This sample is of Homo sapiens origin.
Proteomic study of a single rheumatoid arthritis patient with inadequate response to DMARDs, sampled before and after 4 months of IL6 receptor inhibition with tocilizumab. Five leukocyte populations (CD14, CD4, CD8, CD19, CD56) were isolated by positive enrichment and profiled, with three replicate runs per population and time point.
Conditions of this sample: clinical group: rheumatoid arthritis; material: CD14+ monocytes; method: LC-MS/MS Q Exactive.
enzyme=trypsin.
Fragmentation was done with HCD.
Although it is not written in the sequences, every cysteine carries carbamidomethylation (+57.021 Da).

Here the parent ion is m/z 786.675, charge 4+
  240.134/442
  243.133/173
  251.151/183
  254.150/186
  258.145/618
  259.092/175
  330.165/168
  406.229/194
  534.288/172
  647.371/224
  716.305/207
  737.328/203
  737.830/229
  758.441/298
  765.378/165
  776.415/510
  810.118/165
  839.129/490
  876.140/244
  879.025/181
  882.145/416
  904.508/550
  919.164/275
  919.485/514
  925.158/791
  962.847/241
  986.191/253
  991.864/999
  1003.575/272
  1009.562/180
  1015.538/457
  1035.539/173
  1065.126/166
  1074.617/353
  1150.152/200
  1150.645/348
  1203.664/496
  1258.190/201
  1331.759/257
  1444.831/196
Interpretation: VASLEESEGNKQDLKALKEAVKEIQTSAK (confident, 99%)
Chemical formula: C134H231N37O49
Calculated monoisotopic mass: 3142.6721 Da
Intensity explained: 78%
Cleavages seen: 20 of 28
Protein match: Cytoskeleton-associated protein 4 (CKAP4, Q07065)
Residues: 273-301
Protein's organism: Homo sapiens
Precursor neutral mass: 3142.671 Da
Order not shown by the fragments: G9-D13, L14-K15, T26-K29
Fragment annotation: 991.86 = y27^3, 925.16 = y25^3, 258.15 = b3, 904.51 = y8, 776.42 = y7, 1203.66 = y11, 839.13 = y23^3, 1015.54 = y28^3, 240.13 = b3-18, 882.15 = y24^3, 1074.62 = y10, 1150.65 = y21^2+i, 758.44 = y14^2, 1003.58 = y9, 1331.76 = y12, 962.85 = y26^3, 647.37 = y6, 1258.19 = y23^2, 1150.15 = y21^2, 1444.83 = y13, 406.23 = y4, 879.03 = y16^2, 259.09 = internal EE, 1035.54 = b19^2, 243.13 = internal LE, 534.29 = y5, 330.17 = internal SLE, 810.12 = y22^3